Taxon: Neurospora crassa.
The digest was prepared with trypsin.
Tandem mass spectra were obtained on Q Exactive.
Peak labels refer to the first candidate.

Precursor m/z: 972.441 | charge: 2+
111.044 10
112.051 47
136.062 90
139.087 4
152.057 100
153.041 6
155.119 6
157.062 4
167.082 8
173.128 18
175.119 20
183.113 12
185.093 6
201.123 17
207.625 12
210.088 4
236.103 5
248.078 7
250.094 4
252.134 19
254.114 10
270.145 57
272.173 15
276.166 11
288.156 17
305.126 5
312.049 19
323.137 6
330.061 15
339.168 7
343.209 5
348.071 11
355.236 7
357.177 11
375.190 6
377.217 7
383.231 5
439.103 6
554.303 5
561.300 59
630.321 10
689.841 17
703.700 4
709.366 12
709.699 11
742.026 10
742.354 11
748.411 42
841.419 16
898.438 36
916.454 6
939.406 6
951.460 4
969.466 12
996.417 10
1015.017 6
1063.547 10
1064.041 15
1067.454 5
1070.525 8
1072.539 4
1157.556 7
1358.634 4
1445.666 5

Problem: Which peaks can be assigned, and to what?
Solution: y1 175.119 | y2 276.166 | y3 377.217 | y5 561.300 | y8 939.406 | y9 996.417 | y10 1067.454 | b2 201.123 | b3 288.156 | y6-98 630.321 | y8-98 841.419 | y9-98 898.438 | y10-98 969.466 | y11-98 1070.525 | y12-98 1157.556 | y14-98 1358.634 | y15-98 1445.666 | b2-18 183.113 | b3-18 270.145 | b4-18 383.231 | a2 173.128 | int SSIS 375.190

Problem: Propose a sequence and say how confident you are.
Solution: ISSISSNSTAGPNS[Phospho]PSTTR
ID confidence: secure, 99%